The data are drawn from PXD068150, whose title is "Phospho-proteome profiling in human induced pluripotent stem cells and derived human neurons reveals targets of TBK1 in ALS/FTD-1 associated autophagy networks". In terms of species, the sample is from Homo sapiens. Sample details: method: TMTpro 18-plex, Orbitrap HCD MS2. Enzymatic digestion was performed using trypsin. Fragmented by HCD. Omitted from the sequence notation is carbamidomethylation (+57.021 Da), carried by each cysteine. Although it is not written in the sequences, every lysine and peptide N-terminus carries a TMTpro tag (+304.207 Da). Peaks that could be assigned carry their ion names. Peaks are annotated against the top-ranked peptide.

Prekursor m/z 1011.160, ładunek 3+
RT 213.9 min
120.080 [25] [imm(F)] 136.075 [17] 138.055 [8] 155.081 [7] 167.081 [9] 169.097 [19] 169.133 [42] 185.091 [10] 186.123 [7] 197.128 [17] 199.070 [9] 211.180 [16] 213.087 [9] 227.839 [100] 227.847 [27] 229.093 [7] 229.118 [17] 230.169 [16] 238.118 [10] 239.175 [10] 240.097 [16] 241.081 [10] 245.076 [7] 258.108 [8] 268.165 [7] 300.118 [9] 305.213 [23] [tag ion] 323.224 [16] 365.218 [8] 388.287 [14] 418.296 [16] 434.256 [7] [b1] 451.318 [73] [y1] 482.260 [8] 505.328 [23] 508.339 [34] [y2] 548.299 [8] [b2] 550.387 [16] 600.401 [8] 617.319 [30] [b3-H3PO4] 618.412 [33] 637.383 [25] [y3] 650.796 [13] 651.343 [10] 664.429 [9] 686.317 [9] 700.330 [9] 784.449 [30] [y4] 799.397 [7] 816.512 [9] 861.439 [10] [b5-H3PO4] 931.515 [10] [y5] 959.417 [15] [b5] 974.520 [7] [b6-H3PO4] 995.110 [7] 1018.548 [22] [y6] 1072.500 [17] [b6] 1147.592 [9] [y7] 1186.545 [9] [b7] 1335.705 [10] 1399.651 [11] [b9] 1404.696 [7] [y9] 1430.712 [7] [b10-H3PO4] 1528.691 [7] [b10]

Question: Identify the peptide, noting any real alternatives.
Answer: ENS[+79.9663]PFLNNVEVEQESFFEGK
Confidence: confident

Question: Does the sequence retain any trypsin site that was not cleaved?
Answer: It has none.

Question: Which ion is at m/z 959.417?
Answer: The peak at m/z 959.417 belongs to b5, i.e. the first 5 residues (ENSPF), charge 1+.

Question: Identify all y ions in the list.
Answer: y1, y2, y3, y4, y5, y6, y7 and y9.

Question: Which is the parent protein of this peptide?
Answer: Solute carrier family 12 member 7 (SLC12A7, Q9Y666), residues 48 to 67.